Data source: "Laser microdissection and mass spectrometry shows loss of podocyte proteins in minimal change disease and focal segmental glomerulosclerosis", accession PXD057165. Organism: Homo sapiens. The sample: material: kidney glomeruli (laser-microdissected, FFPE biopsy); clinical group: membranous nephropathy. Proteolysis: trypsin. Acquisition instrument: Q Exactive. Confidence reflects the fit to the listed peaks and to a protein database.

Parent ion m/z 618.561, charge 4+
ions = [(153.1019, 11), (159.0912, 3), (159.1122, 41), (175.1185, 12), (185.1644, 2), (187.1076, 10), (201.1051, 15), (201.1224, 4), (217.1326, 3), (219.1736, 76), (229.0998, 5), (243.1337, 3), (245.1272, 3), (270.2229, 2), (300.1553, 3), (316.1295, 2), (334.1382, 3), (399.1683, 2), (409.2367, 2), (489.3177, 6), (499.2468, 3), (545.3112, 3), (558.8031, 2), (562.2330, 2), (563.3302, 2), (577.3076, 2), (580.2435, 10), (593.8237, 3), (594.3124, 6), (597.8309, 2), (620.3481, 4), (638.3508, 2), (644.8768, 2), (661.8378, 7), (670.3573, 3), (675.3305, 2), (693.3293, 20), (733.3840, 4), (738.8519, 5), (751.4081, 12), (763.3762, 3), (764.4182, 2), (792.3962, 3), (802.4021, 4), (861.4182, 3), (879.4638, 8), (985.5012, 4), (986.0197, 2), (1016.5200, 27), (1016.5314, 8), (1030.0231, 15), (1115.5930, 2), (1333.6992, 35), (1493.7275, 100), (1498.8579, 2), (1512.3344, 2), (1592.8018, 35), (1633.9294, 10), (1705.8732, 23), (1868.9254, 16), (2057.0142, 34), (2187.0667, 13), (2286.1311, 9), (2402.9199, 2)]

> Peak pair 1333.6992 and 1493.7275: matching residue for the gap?
That is a gap of 160.0283, so it matches cysteine (C) with carbamidomethylation (residue mass 160.0306).

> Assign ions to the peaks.
175.1185 [y1 +R] | 489.3177 [y4 +SVK] | 751.4081 [y6 +FD] | 879.4638 [y7 +Q] | 1016.5314 [y8 +H] | 1115.5930 [y9 +V] | 593.8237 [y10(2+) +A] | 1333.6992 [y11 +F] | 1493.7275 [y12 +C[Carbamidomethyl]] | 1592.8018 [y13 +V] | 1705.8732 [y14 +L] | 1868.9254 [y15 +Y] | 985.5012 [y16(2+) +T] | 2057.0142 [y17 +S] | 187.1076 [b2 +SV] | 738.8519 [y12-NH3(2+)] | 861.4182 [b8-H2O] | 159.1122 [a2] | 201.1051 [PM-CO internal] | 229.0998 [PM internal] | 316.1295 [PMS internal] | 580.2435 [PMSTY internal] | 693.3293 [PMSTYL internal]

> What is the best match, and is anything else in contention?
SVPMSTYLVC[Carbamidomethyl]FAVHQFDSVKR
Assignment confidence: firm

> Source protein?
Glutamyl aminopeptidase (ENPEP, Q07075), residues 279 to 299.